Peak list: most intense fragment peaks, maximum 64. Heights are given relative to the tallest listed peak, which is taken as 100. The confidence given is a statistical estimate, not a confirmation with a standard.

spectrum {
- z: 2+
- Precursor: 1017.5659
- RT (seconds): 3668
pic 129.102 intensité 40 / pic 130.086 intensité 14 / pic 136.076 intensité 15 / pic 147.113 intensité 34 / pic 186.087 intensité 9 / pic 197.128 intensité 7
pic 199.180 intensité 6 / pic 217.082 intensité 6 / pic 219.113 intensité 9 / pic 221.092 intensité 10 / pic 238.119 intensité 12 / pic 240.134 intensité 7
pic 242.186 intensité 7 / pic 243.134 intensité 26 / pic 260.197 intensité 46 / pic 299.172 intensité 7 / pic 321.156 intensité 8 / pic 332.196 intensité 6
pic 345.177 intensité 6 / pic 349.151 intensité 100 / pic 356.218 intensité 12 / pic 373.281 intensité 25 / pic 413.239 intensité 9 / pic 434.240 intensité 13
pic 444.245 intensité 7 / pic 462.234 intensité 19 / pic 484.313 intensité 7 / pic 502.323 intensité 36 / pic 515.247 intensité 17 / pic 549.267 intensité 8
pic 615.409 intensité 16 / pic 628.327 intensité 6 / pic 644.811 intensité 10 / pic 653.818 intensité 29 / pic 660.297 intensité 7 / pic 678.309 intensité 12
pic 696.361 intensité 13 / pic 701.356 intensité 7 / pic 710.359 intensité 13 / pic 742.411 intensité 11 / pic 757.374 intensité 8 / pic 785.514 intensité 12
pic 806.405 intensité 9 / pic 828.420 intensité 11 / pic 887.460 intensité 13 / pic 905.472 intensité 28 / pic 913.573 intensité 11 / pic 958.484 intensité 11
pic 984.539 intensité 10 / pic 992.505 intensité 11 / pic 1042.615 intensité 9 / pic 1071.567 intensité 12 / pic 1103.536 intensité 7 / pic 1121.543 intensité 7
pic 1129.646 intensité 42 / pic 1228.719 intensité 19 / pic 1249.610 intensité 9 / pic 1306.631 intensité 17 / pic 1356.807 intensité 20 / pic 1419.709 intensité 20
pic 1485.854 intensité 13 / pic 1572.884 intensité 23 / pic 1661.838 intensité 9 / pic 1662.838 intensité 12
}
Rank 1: YGQLSEKVSEQGLIEILK
Certainty: 90%
PTMs: none
Formula: C91H152N22O30
Explained intensity: 85%
Cleavages seen: 16 of 17
Protein's organism: Homo sapiens
Precursor neutral mass: 2033.117 Da
Fragment assignments:
129.10 y1-H2O
130.09 y1-NH3
136.08 imm. Y
147.11 y1
186.09 int GQ
217.08 int SE
221.09 b2
242.19 y2-H2O
243.13 int IE
260.20 y2
299.17 int GQL
321.16 a3
345.18 int SEK
349.15 b3
356.22 int LIE
373.28 y3
413.24 int GLIE
434.24 a4
444.25 int SEKV
462.23 b4
484.31 y4-H2O
502.32 y4
549.27 b5
615.41 y5
644.81 b12-H2O 2+
653.82 b12 2+
660.30 b6-H2O
678.31 b6
701.36 b13-H2O 2+
710.36 b13 2+
785.51 y7
806.41 b7
887.46 b8-H2O
905.47 b8
913.57 y8
992.51 b9
1042.62 y9
1103.54 b10-H2O
1121.54 b10
1129.65 y10
1228.72 y11
1249.61 b11
1306.63 b12
1356.81 y12
1419.71 b13
1485.85 y13
1572.88 y14
1661.84 b15
1662.84 b15 isotope

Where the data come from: The sample originates from Homo sapiens. The sample: clinical group: histologically normal; time: fetal; material: ovary; extract: basic reversed-phase peptide fractionation; method: basic reversed-phase fractionation, LTQ Orbitrap Elite; fraction: 18. The peptides result from digestion with trypsin. These are HCD spectra.